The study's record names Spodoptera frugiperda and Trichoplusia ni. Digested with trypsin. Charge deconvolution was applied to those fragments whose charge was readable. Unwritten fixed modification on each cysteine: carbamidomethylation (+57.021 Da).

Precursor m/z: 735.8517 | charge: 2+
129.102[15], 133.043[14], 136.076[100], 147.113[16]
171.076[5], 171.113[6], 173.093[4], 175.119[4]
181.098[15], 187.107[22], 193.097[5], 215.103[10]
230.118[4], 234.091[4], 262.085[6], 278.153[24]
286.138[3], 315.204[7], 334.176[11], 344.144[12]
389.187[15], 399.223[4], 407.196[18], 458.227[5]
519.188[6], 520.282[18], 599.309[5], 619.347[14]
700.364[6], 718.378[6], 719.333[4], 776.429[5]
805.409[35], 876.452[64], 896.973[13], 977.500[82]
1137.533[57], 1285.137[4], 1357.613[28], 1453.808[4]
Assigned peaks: 147.113 (y1), 278.153 (y2), 407.196 (y3), 520.282 (y4), 619.347 (y5), 805.409 (y7), 876.452 (y8), 977.500 (y9), 1137.533 (y10), 1357.613 (y12), 171.113 (b2), 334.176 (b3), 129.102 (y1-18), 389.187 (y3-18), 173.093 (int. TA), 187.107 (int. DV-28), 215.103 (int. DV), 234.091 (int. CT-28), 262.085 (int. CT), 286.138 (int. ADV), 399.223 (int. ADVI), 133.043 (Imm-C(cam)), 136.076 (Imm-Y)
Possible identities:
1. LGYCTAADVIEMK (99%)
Mods: only the fixed ones
Molecular formula: C63H103N15O21S2
Monoisotopic mass: 1469.6894 Da
Cleavages seen: 11 of 12
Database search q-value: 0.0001
Residues whose order the peaks leave open: A7-D8